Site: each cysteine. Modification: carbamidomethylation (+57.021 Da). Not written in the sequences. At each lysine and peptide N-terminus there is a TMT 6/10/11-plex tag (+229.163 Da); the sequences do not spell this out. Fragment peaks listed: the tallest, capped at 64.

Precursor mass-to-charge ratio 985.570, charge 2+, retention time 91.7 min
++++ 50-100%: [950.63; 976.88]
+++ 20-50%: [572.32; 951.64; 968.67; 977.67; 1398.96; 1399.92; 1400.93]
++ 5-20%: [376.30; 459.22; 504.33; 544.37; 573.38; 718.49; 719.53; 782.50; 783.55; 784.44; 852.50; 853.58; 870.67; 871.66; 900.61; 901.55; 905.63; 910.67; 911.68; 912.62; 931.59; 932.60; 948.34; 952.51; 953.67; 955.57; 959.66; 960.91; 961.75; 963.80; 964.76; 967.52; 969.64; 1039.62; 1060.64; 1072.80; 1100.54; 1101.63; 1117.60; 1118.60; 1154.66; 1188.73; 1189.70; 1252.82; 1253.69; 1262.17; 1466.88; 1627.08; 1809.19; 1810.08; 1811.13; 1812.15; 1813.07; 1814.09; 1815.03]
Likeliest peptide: DNLPLQENVTIQK
Assignment confidence: very strong, 99%
Mods: only the fixed ones; Chemical formula: C81[13C]8H150N20[15N]2O27; Calculated monoisotopic mass: 1969.1250 Da; Backbone bonds with an ion: 8 of 12; Source protein: Kinesin-like protein KIF2C (KIF2C, Q99661); Organism: Homo sapiens; Measured neutral mass: 1969.125 Da; Residues whose order the peaks leave open: D1-N2, P4-L5, N8-V9, T10-I11
Peaks accounted for: 376.30 y1, 504.33 y2, 718.49 y4, 931.59 y6, 1060.64 y7, 1188.73 y8, 1398.96 y10, 459.22 b2, 572.32 b3, 782.50 b5, 910.67 b6, 1039.62 b7, 1252.82 b9, 1466.88 b11, 544.37 a3, 976.88 parent-H2O(2+), 573.38 b3 iso1, 719.53 y4 iso1, 783.55 b5 iso1, 1189.70 y8 iso1, 1253.69 b9 iso1, 1399.92 y10 iso1

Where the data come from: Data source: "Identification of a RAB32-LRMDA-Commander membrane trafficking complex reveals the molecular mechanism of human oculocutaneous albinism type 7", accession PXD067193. Sample organism: Homo sapiens. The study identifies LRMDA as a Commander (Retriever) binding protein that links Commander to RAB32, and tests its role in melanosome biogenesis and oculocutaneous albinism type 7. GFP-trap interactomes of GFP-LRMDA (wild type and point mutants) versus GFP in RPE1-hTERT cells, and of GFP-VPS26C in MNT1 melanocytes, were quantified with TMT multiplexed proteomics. Recorded for this sample: material: GFP-trap pulldown from cultured cells; treatment: GFP-trap pull-down; method: TMT 10plex, high-pH fractionated, SPS-MS3, Proteome Discoverer result file. Peptides were generated by digestion with trypsin. Fragmentation was done with CID. Fragment masses are of low resolution, good to about 0.5 m/z.